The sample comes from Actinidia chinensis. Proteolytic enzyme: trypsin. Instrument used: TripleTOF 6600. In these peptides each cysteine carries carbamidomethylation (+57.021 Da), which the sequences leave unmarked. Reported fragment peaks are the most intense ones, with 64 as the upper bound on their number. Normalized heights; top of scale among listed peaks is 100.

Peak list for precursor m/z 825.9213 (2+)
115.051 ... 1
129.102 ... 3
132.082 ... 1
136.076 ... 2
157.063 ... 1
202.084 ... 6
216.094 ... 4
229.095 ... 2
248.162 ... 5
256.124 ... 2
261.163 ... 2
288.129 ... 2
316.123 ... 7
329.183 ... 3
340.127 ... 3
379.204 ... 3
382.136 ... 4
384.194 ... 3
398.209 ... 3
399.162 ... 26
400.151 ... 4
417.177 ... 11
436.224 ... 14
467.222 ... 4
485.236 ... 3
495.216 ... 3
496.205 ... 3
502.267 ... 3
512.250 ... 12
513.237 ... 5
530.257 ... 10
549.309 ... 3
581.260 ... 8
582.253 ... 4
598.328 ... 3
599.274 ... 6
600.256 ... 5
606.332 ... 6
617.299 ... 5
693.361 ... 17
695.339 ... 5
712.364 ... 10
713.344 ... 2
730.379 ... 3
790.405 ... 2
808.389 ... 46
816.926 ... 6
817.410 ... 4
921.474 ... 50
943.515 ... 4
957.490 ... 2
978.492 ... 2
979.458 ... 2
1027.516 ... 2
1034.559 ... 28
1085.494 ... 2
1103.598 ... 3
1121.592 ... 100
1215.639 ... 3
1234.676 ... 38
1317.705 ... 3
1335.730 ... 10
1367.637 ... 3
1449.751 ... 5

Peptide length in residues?
The peptide has 16 residues.

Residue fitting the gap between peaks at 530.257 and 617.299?
The gap comes to 87.042. The residue that fits is serine (S), residue mass 87.032.

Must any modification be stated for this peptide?
The answer is no.

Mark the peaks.
y2 = 248.162, y3 = 379.204, y4 = 436.224, y5 = 549.309, y6 = 606.332, y7 = 693.361, y8 = 808.389, y9 = 921.474, y10 = 1034.559, y11 = 1121.592, y12 = 1234.676, y13 = 1335.730, y14 = 1449.751, b2 = 202.084, b3 = 316.123, b4 = 417.177, b5 = 530.257, b6 = 617.299, b7 = 730.379, b12 = 1215.639, y1-H2O = 129.102, y11-H2O = 1103.598, y13-H2O = 1317.705, b4-H2O = 399.162, b4-NH3 = 400.151, b5-H2O = 512.250, b5-NH3 = 513.237, b6-H2O = 599.274, b6-NH3 = 600.256, b7-H2O = 712.364, b7-NH3 = 713.344, b10-H2O = 1027.516, b11-NH3 = 1085.494, a3 = 288.129, a5 = 502.267, parent-H2O 2+ = 816.926, parent-NH3 2+ = 817.410, NN internal = 229.095, NTL internal = 329.183

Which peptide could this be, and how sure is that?
SNNTLSIIDSGIGMTK (high)

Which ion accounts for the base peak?
Ion: y11. m/z: 1121.592. Corresponds to the last 11 residues (SIIDSGIGMTK), charge 1+.

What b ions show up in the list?
b2, b3, b4, b5, b6, b7 and b12.

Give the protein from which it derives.
Heat shock cognate protein (CEY00_Acc26013, A0A2R6PQB8), residues 72 to 87; it is shared, with other genes numbering 1.